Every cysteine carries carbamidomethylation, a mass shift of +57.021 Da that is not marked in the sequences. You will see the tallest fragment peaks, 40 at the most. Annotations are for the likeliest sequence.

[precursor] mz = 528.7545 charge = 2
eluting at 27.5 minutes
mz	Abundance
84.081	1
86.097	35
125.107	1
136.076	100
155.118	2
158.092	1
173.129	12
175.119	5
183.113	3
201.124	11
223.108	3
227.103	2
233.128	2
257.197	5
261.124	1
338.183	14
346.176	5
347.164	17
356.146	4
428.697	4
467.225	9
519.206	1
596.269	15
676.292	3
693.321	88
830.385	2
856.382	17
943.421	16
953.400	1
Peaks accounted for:
86.097: imm(L/I)
136.076: imm(Y)
158.092: y1-NH3
173.129: a2
175.119: y1
183.113: b2-H2O
201.124: b2
227.103: PE internal
233.128: YP-CO internal
261.124: YP internal
338.183: y2
346.176: b3-H2O
347.164: y5++
356.146: PEE internal
428.697: y6++
467.225: y3
519.206: YPEE internal
596.269: y4
676.292: y5-NH3
693.321: y5
856.382: y6
943.421: y7
Leading candidate: LSYPEEYR
Conf.: almost certain
Modifications: none
Formula: C48H69N11O16
Explained intensity: 96%
Cleavages seen: 7 of 7
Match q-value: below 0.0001
From protein: Uncharacterized protein (SMACR_04992, A0A8S8ZZE8)
Residues: 306-313
Observed mass: 1055.494 Da
Residues whose order the peaks leave open: none

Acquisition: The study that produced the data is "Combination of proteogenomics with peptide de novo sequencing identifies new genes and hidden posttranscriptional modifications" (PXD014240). This one is from Sordaria macrospora. Recorded for this sample: strain: R19027 (wild type); genotype: wild type; genome: PRJNA391581; material: mycelium; time: 7 days; medium: BMM liquid medium; method: trypsin digestion, pH 8. Peptides were produced with trypsin as the protease.